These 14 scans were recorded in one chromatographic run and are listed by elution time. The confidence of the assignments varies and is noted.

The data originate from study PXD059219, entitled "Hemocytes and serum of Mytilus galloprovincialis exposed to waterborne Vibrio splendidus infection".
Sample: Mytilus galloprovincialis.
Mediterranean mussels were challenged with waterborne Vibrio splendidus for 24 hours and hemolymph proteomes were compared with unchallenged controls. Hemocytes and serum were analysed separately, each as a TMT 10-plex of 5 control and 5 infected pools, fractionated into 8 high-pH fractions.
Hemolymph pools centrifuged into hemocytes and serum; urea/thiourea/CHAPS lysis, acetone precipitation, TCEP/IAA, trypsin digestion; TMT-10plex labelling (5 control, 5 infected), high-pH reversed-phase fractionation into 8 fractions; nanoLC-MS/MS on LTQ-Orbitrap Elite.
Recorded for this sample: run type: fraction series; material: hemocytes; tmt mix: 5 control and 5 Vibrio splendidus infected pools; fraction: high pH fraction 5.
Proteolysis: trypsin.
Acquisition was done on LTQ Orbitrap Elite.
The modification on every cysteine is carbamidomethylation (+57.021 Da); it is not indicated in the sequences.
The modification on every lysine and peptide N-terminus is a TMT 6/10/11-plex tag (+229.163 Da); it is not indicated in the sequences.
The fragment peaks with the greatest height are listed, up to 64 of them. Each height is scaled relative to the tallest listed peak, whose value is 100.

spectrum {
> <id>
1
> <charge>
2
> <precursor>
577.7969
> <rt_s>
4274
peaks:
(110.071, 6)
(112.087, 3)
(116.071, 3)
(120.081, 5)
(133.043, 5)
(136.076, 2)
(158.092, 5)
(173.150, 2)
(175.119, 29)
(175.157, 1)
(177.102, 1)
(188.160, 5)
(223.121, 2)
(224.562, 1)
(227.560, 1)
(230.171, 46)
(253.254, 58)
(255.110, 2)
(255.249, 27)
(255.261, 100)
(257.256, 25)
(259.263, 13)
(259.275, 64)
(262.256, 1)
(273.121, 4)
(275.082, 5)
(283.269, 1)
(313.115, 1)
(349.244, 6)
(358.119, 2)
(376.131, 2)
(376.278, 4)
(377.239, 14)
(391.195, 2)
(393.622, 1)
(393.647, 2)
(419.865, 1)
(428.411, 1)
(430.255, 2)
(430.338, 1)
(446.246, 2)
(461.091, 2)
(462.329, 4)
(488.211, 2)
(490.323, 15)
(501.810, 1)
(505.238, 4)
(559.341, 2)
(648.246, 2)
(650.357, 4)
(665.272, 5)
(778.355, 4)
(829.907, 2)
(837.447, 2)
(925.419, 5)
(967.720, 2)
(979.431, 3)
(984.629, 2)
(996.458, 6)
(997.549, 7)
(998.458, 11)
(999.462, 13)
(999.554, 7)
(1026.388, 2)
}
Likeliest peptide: FICNTDR
Match probability: 98%
Mods: only the fixed ones
Explained intensity: 28%
Order not fixed by the main ion series: T5-D6
Fragment matches: 175.119 (y1); 391.195 (y3); 505.238 (y4); 665.272 (y5); 778.355 (y6); 377.239 (b1); 490.323 (b2); 650.357 (b3); 158.092 (y1-NH3); 273.121 (y2-NH3); 488.211 (y4-NH3); 648.246 (y5-NH3); 349.244 (a1); 462.329 (a2); 112.087 (immonium R-NH3); 120.081 (immonium F); 133.043 (immonium C(cam)); 230.171 (whole tag)

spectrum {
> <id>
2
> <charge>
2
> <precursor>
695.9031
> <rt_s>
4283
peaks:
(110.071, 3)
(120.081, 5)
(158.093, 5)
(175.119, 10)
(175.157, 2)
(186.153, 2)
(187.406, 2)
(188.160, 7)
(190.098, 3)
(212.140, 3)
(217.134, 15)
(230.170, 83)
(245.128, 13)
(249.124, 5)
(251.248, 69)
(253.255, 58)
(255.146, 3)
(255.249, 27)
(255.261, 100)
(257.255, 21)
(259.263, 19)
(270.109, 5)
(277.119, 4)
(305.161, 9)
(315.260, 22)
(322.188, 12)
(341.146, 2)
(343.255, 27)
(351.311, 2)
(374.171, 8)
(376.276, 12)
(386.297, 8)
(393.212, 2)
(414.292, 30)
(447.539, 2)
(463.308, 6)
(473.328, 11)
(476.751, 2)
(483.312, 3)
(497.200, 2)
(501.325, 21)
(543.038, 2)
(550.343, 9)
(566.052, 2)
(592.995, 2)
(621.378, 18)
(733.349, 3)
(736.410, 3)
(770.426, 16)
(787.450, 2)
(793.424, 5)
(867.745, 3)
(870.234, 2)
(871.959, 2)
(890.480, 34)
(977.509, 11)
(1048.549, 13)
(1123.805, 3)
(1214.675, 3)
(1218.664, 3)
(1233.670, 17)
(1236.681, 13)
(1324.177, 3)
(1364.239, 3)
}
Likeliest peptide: LASPGDASSK
Match probability: 99%
Mods: only the fixed ones
Explained intensity: 41%
Order not fixed by the main ion series: none
Fragment matches: 376.276 (y1); 463.308 (y2); 550.343 (y3); 621.378 (y4); 736.410 (y5); 793.424 (y6); 890.480 (y7); 977.509 (y8); 1048.549 (y9); 343.255 (b1); 414.292 (b2); 501.325 (b3); 770.426 (b6); 483.312 (b3-H2O); 315.260 (a1); 386.297 (a2); 473.328 (a3); 270.109 (internal PGD); 341.146 (internal PGDA); 230.170 (whole tag)

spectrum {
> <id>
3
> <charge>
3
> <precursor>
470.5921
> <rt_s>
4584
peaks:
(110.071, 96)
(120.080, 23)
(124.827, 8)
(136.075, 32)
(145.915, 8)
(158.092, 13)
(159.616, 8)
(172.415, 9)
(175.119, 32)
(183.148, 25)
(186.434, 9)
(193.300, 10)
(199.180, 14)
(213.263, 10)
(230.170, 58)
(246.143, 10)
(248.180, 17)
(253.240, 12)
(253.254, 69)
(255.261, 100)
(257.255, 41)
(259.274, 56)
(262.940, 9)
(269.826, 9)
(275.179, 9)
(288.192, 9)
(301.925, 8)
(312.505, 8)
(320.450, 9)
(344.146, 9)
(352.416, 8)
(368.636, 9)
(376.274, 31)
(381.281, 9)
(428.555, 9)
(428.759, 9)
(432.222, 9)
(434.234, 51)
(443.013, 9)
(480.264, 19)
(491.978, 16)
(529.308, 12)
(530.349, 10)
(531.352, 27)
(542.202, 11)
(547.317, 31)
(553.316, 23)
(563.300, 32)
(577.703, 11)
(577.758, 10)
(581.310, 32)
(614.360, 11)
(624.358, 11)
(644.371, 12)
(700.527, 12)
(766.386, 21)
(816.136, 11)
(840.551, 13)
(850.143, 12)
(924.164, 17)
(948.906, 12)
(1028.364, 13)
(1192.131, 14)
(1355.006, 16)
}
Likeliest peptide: YSTAGGPLSTAR
Match probability: 99%
Mods: only the fixed ones
Explained intensity: 29%
Order not fixed by the main ion series: Y1-S2, A4-G6, S9-A11
Fragment matches: 175.119 (y1); 434.234 (y4); 547.317 (y5); 644.371 (y6); 480.264 (b2); 581.310 (b3); 766.386 (b6); 158.092 (y1-NH3); 529.308 (y5-H2O); 563.300 (b3-H2O); 553.316 (a3); 136.075 (immonium Y); 230.170 (whole tag)

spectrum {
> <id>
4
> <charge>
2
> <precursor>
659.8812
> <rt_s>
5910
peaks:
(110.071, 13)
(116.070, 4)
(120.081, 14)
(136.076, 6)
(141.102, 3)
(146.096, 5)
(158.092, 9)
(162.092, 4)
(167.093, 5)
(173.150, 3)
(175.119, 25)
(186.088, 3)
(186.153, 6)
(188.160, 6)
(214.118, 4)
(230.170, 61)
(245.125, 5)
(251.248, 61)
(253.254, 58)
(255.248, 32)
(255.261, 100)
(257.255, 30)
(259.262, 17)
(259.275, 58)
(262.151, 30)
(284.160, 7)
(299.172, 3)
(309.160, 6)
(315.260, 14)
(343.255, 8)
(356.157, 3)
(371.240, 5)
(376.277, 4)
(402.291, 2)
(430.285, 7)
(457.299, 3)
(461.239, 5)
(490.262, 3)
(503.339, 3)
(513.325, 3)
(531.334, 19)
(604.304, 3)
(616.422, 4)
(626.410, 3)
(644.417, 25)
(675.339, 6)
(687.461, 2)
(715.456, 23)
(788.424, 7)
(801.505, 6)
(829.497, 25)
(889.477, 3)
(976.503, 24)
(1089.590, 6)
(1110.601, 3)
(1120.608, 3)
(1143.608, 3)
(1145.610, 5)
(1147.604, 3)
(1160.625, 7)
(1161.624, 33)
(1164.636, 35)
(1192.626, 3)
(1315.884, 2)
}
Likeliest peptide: LSTLANVESR
Match probability: 99%
Mods: only the fixed ones
Explained intensity: 36%
Order not fixed by the main ion series: V7-E8
Fragment matches: 175.119 (y1); 262.151 (y2); 490.262 (y4); 604.304 (y5); 675.339 (y6); 788.424 (y7); 889.477 (y8); 976.503 (y9); 343.255 (b1); 430.285 (b2); 531.334 (b3); 644.417 (b4); 715.456 (b5); 829.497 (b6); 158.092 (y1-NH3); 245.125 (y2-NH3); 513.325 (b3-H2O); 626.410 (b4-H2O); 315.260 (a1); 402.291 (a2); 503.339 (a3); 616.422 (a4); 687.461 (a5); 801.505 (a6); 299.172 (internal LAN); 230.170 (whole tag)

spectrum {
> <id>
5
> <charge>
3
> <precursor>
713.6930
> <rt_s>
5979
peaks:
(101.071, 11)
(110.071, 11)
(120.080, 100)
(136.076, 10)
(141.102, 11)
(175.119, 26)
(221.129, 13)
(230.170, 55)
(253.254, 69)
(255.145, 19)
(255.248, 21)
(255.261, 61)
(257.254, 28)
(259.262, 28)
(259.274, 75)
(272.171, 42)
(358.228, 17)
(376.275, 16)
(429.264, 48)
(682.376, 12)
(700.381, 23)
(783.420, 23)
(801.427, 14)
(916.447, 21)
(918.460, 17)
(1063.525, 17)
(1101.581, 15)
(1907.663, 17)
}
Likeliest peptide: QAPSSTFQFTTGQQEPR
Match probability: 99%
Mods: only the fixed ones
Explained intensity: 52%
Order not fixed by the main ion series: P3-S5, F7-Q8, T10-E15
Fragment matches: 175.119 (y1); 272.171 (y2); 916.447 (y8); 1063.525 (y9); 358.228 (b1); 429.264 (b2); 700.381 (b5); 801.427 (b6); 255.145 (y2-NH3); 682.376 (b5-H2O); 783.420 (b6-H2O); 101.071 (immonium Q); 120.080 (immonium F); 230.170 (whole tag)

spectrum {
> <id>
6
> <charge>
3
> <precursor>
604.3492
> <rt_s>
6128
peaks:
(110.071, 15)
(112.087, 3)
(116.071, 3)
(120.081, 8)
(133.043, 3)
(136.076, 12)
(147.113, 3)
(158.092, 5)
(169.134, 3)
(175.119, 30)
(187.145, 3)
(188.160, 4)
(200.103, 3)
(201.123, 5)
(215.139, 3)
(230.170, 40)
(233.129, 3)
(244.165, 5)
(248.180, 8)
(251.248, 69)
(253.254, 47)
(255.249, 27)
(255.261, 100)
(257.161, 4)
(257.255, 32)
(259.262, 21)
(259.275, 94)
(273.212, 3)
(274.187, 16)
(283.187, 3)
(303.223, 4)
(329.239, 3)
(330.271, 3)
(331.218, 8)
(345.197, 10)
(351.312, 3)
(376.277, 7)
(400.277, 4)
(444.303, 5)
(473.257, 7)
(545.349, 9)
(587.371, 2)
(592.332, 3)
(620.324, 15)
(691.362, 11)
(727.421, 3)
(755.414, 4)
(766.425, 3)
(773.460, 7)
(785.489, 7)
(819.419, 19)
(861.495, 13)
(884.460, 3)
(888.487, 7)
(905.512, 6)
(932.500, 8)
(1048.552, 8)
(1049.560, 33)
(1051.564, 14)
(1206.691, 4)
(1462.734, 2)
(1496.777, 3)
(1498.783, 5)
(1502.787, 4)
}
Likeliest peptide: TLTLDDKYEVR
Match probability: 90%
Mods: only the fixed ones
Explained intensity: 18%
Order not fixed by the main ion series: L4-D5, K7-E9
Fragment matches: 175.119 (y1); 274.187 (y2); 331.218 (b1); 444.303 (b2); 545.349 (b3); 773.460 (b5); 888.487 (b6); 158.092 (y1-NH3); 257.161 (y2-NH3); 303.223 (a1); 112.087 (immonium R-NH3); 136.076 (immonium Y); 230.170 (whole tag)
Likely interfering peptide: DQFAQLVR (2+, m/z 603.35): 473.257 (b2); 620.324 (b3); 691.362 (b4); 819.419 (b5); 861.495 (y7); 932.500 (b6)

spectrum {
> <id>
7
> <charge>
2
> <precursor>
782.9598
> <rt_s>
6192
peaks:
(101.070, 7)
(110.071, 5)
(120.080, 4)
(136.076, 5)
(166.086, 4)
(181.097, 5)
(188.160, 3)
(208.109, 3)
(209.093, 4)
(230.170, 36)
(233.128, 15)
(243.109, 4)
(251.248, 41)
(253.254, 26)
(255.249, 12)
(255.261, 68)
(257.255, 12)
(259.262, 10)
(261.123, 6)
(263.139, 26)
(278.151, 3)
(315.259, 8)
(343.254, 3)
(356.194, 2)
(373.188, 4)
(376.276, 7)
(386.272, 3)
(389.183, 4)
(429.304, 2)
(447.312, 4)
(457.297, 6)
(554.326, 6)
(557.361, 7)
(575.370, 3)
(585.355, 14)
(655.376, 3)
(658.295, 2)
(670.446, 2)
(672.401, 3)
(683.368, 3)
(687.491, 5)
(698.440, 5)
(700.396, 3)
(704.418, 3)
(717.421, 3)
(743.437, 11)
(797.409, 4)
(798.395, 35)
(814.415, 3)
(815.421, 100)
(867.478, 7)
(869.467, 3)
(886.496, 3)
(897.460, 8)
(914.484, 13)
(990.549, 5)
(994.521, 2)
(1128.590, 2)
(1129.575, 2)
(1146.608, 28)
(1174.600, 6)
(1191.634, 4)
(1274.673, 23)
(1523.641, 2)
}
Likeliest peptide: INQIYEQAK
Match probability: 90%
Mods: only the fixed ones
Explained intensity: 19%
Order not fixed by the main ion series: none
Fragment matches: 376.276 (y1); 447.312 (y2); 575.370 (y3); 704.418 (y4); 867.478 (y5); 343.254 (b1); 457.297 (b2); 585.355 (b3); 698.440 (b4); 990.549 (b6); 315.259 (a1); 429.304 (a2); 557.361 (a3); 670.446 (a4); 101.070 (immonium Q); 136.076 (immonium Y); 230.170 (whole tag)

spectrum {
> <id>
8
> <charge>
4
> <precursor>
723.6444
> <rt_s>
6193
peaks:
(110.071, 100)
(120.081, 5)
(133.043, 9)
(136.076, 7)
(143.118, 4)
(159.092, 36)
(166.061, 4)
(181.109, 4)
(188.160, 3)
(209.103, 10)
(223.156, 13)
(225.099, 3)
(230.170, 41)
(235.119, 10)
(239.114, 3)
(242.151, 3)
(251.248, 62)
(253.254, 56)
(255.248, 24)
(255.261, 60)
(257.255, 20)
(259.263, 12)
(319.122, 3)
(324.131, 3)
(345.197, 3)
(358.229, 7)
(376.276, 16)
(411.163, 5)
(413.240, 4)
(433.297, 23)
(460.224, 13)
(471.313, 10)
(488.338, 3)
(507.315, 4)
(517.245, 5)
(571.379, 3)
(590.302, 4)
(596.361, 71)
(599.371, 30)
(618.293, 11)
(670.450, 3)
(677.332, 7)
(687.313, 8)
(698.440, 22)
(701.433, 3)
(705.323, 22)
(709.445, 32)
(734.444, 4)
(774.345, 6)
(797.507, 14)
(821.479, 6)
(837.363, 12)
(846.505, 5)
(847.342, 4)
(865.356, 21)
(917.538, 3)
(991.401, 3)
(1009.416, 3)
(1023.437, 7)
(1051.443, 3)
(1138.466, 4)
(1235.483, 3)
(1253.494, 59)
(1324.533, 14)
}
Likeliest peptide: QIQVVPHEGGALVSSDSHSNLMK
Match probability: 45%
Alternative assignments: QLQVVPHEGGALVSSDSHSNLMK, 45%
These differ only by I and L, which have the same mass.
Fragment matches (top candidate): 376.276 (y1); 507.315 (y2); 734.444 (y4); 821.479 (y5); 358.229 (b1); 471.313 (b2); 599.371 (b3); 698.440 (b4); 797.507 (b5); 571.379 (a3); 670.450 (a4); 242.151 (internal GAL); 324.131 (internal HEG); 110.071 (immonium H); 230.170 (whole tag)
Likely interfering peptide: DDGTSCWSDAHIYGK (3+, m/z 724.01): 433.297 (y2); 460.224 (b2); 517.245 (b3); 596.361 (y3); 618.293 (b4); 705.323 (b5); 709.445 (y4); 846.505 (y5); 865.356 (b6); 917.538 (y6); 1138.466 (b8); 1253.494 (b9); 1324.533 (b10)

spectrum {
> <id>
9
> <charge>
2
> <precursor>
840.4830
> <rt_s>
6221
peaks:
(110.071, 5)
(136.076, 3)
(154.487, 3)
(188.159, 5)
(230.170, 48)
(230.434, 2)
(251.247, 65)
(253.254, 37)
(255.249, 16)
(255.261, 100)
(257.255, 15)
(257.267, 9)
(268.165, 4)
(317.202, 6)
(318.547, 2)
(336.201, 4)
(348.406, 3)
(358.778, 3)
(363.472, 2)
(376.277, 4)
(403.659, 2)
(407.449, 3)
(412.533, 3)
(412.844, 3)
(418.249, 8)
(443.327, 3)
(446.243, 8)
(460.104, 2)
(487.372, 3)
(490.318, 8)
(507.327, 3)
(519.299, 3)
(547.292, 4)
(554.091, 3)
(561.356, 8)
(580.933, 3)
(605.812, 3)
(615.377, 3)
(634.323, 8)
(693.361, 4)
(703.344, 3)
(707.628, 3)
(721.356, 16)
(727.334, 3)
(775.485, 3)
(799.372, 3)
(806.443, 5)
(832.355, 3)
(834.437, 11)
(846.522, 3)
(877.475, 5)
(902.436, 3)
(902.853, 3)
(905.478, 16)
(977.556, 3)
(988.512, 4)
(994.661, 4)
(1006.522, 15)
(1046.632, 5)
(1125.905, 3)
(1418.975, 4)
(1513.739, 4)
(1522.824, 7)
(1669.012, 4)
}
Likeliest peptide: SETSSLATLANK
Match probability: 99%
Mods: only the fixed ones
Explained intensity: 34%
Order not fixed by the main ion series: none
Fragment matches: 376.277 (y1); 490.318 (y2); 561.356 (y3); 775.485 (y5); 846.522 (y6); 1046.632 (y8); 317.202 (b1); 446.243 (b2); 547.292 (b3); 634.323 (b4); 721.356 (b5); 834.437 (b6); 905.478 (b7); 1006.522 (b8); 703.344 (b5-H2O); 988.512 (b8-H2O); 418.249 (a2); 519.299 (a3); 693.361 (a5); 806.443 (a6); 230.170 (whole tag)

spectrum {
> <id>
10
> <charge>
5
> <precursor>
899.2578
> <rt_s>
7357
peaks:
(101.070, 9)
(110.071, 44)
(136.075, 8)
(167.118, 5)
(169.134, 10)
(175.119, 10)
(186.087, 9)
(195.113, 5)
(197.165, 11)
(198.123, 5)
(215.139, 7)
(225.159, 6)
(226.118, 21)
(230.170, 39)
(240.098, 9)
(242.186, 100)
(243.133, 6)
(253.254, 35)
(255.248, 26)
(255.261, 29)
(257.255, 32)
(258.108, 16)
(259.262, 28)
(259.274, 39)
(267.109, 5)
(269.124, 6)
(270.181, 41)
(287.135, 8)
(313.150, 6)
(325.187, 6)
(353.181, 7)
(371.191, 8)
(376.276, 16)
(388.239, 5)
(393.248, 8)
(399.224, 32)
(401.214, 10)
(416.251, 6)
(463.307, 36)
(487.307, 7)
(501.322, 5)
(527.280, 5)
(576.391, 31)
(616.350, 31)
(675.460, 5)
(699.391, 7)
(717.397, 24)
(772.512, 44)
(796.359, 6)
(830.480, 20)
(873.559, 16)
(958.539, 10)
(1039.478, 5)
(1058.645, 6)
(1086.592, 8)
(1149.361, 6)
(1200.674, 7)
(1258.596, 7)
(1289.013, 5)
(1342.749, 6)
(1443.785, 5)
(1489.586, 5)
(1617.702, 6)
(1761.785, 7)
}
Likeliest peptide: SALDTLQQLAAQHAPPPPPQGQVPQSYNAPQHVHEEPER
Match probability: 90%
Mods: only the fixed ones
Explained intensity: 25%
Order not fixed by the main ion series: S1-A2, L9-V33, H34-E36, P37-E38
Fragment matches: 175.119 (y1); 401.214 (y3); 796.359 (y6); 388.239 (b2); 501.322 (b3); 616.350 (b4); 717.397 (b5); 830.480 (b6); 958.539 (b7); 1086.592 (b8); 287.135 (y2-NH3); 699.391 (b5-H2O); 101.070 (immonium Q); 110.071 (immonium H); 136.075 (immonium Y); 230.170 (whole tag)

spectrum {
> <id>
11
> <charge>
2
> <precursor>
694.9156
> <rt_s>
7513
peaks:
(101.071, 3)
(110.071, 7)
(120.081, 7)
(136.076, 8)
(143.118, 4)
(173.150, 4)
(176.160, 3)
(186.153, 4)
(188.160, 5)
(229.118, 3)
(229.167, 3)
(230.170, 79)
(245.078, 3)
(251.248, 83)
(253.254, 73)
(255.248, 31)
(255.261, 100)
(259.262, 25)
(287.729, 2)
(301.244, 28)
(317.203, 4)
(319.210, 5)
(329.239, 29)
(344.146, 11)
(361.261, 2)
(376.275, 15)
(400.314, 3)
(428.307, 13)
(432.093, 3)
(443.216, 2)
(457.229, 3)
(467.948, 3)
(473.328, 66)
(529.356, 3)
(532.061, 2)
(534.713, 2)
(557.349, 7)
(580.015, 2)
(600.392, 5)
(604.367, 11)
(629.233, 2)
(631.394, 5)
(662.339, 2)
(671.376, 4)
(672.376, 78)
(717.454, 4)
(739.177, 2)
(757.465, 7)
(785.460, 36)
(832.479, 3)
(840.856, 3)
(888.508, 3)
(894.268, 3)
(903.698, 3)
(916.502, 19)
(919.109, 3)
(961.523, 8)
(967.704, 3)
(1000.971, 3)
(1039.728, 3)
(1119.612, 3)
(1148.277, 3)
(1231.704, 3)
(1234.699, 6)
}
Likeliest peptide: VVEDLMPK
Match probability: 99%
Mods: only the fixed ones
Explained intensity: 49%
Order not fixed by the main ion series: none
Fragment matches: 376.275 (y1); 473.328 (y2); 604.367 (y3); 717.454 (y4); 832.479 (y5); 961.523 (y6); 329.239 (b1); 428.307 (b2); 557.349 (b3); 672.376 (b4); 785.460 (b5); 916.502 (b6); 301.244 (a1); 400.314 (a2); 529.356 (a3); 757.465 (a5); 888.508 (a6); 344.146 (internal VED); 457.229 (internal VEDL); 230.170 (whole tag)

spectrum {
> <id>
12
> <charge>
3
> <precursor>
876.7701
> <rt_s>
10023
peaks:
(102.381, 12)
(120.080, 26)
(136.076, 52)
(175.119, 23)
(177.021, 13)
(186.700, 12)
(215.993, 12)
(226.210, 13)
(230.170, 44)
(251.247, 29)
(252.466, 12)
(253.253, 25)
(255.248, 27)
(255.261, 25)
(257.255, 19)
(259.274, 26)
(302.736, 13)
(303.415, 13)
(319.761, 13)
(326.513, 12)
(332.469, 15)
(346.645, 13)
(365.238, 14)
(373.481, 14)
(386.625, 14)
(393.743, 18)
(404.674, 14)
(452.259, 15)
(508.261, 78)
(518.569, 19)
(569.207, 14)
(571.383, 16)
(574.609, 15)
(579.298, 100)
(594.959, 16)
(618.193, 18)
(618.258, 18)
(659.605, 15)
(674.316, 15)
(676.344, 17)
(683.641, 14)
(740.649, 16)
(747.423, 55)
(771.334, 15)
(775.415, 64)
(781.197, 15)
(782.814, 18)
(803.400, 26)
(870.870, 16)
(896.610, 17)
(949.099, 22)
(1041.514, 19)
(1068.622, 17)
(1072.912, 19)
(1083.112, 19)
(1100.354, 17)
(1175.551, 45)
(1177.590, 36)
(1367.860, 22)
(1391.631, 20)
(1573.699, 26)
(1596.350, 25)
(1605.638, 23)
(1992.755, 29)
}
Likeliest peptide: YDAPVGNNDYINFLALSQNDR
Match probability: 90%
Mods: only the fixed ones
Explained intensity: 39%
Order not fixed by the main ion series: Y1-D2, G6-D9, Y10-I11, N12-L14, A15-D20
Fragment matches: 175.119 (y1); 803.400 (y7); 1177.590 (y10); 508.261 (b2); 579.298 (b3); 676.344 (b4); 775.415 (b5); 1175.551 (b9); 365.238 (a1); 747.423 (a5); 120.080 (immonium F); 136.076 (immonium Y); 230.170 (whole tag)

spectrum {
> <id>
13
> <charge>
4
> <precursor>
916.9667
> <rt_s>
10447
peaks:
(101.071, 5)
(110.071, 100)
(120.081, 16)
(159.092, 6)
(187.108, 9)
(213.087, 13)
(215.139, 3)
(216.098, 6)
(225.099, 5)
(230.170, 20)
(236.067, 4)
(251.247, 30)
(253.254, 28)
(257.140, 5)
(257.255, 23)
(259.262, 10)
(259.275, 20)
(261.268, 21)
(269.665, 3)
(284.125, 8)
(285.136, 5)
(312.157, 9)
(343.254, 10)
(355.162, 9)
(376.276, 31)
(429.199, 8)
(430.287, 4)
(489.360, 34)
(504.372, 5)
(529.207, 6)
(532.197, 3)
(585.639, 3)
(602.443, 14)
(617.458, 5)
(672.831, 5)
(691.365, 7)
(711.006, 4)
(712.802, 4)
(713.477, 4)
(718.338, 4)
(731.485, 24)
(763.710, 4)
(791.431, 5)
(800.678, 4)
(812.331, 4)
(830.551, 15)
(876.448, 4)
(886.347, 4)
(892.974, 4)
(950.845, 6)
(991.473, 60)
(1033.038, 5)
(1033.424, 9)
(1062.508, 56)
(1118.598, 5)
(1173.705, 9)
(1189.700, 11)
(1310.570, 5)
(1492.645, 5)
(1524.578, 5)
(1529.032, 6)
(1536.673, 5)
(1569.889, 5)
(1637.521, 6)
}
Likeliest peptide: ISCTQGDAHFEDFLEDHFLSQQVEILK
Match probability: 90%
Mods: only the fixed ones
Explained intensity: 56%
Order not fixed by the main ion series: C3-T4, Q5-G6, H9-L19, S20-Q22
Fragment matches: 376.276 (y1); 489.360 (y2); 602.443 (y3); 731.485 (y4); 830.551 (y5); 1173.705 (y8); 343.254 (b1); 430.287 (b2); 691.365 (b4); 876.448 (b6); 991.473 (b7); 1062.508 (b8); 713.477 (y4-H2O); 216.098 (internal SQ); 257.140 (internal HF-CO); 285.136 (internal HF); 529.207 (internal HFED); 101.071 (immonium Q); 110.071 (immonium H); 120.081 (immonium F); 230.170 (whole tag)

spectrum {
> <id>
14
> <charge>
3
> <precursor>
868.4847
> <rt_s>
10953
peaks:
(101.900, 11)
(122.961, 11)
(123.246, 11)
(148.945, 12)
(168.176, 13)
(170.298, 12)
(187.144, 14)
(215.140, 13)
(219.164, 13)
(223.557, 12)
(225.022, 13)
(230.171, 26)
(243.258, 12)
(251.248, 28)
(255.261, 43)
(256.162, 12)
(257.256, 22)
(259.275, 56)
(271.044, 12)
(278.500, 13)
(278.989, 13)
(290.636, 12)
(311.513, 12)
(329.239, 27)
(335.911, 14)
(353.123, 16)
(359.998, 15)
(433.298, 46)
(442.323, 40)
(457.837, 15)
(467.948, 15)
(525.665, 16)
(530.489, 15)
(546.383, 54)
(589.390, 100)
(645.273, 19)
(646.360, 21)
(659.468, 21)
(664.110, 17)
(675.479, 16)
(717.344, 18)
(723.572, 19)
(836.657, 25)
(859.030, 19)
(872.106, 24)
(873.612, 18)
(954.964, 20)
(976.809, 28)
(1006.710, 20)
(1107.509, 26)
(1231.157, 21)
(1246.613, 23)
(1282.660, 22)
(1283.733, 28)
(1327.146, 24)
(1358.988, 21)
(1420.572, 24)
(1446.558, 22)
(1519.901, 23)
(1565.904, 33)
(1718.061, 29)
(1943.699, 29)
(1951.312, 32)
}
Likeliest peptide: VIFPSQDDDNQELITIIGK
Match probability: 90%
Mods: only the fixed ones
Explained intensity: 24%
Order not fixed by the main ion series: P4-D9, N10-T15, G18-K19
Fragment matches: 433.298 (y2); 546.383 (y3); 659.468 (y4); 329.239 (b1); 442.323 (b2); 589.390 (b3); 1246.613 (b9); 230.171 (whole tag)